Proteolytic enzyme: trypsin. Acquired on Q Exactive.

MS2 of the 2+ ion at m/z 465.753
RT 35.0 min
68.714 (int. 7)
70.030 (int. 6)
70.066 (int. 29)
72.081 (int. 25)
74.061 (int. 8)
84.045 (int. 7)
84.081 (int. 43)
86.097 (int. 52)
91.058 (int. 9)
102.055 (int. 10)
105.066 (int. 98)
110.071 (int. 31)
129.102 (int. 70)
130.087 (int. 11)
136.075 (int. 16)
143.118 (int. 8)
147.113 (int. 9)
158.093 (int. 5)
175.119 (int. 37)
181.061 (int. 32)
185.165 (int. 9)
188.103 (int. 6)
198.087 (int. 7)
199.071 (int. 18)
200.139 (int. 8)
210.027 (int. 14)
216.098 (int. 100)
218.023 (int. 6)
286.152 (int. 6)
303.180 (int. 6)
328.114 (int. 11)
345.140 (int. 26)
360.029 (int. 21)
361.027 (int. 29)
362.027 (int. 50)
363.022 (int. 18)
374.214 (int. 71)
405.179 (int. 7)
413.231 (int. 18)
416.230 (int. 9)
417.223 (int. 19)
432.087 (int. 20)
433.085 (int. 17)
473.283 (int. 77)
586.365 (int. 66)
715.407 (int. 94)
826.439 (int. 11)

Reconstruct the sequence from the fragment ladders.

Precursor: m/z 465.753; charge: 2+; neutral mass: 929.491 Da.

Beginning at water plus a proton (19.018), read the y ions from the C-terminus:
y1 175.119: +156.101 = R
y2 303.180: +128.061 = Q
y3 374.214: +71.034 = A
y4 473.283: +99.069 = V
y5 586.365: +113.082 = L/I
y6 715.407: +129.042 = E
Difference between MH+ and the last y ion: 215.09 = a gap consistent with N + T, or Q + S

b ions: N-terminus first, starting mass one proton (1.007):
b2 216.098: +215.091 = a gap consistent with N + T, or Q + S
b3 345.140: +129.042 = E

Together the steps give (215.091 Da)ELVAQR, with each open stretch written as its mass. Read L as L or I.

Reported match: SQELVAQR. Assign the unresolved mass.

- SQ: calculated 215.091, observed 215.091
Calculated mass 929.493 Da; observed 929.491 Da.

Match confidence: near certain
Peak assignments: 72.081: immonium V, 84.045: immonium E-H2O, 86.097: immonium L/I, 102.055: immonium E, 158.093: y1-NH3, 175.119: y1, 188.103: a2, 198.087: b2-H2O, 199.071: b2-NH3, 216.098: b2, 286.152: y2-NH3, 303.180: y2, 328.114: b3-NH3, 345.140: b3, 374.214: y3, 413.231: y7-H2O^2, 473.283: y4, 586.365: y5, 715.407: y6, 826.439: y7-NH3